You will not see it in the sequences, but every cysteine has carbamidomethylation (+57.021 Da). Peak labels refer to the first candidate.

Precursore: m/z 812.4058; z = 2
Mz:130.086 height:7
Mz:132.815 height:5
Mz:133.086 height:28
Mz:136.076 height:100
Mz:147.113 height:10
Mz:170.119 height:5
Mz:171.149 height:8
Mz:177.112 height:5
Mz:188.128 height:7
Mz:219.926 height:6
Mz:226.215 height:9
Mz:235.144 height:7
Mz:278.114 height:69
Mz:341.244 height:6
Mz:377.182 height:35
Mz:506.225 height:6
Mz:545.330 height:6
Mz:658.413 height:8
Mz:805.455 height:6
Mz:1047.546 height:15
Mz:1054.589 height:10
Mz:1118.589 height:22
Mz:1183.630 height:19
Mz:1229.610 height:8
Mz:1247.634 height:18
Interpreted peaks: 136.076 (Imm-Y) | 278.114 (b2) | 377.182 (b3) | 1118.589 (y10) | 1183.630 (y11-64) | 1247.634 (y11) | 1047.546 (y9) | 1054.589 (y10-64) | 147.113 (y1) | 658.413 (y6) | 1229.610 (y11-18) | 130.086 (y1-17) | 506.225 (b4) | 805.455 (y7) | 545.330 (y5)
Candidates:
#1 [Carbamyl]-AYVEANQM[Oxidation]LGDLIK [high, 85%]
Elemental formula: C70H114N18O24S
Theoretical neutral mass: 1622.7974 Da
Explained intensity: 80%
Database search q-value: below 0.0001
Residues the ladder does not order: A1-Y2, N6-Q7, G10-I13

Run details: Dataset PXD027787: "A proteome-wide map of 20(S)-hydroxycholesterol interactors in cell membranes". Source organism: Mus musculus. Biotinylated probe pulldowns from NIH3T3 cell lysates; on-bead reduction, alkylation and trypsin digestion; C18 stage-tip desalting; TMT6/TMT10 labelling or label-free; Orbitrap Eclipse with real-time search and Q Exactive HF. Conditions of this sample: strain: NIH3T3; material: cell lysate; extract: biotinylated 20(S)-hydroxycholesterol probe pulldown. The protease used was trypsin. The method of fragmentation was HCD.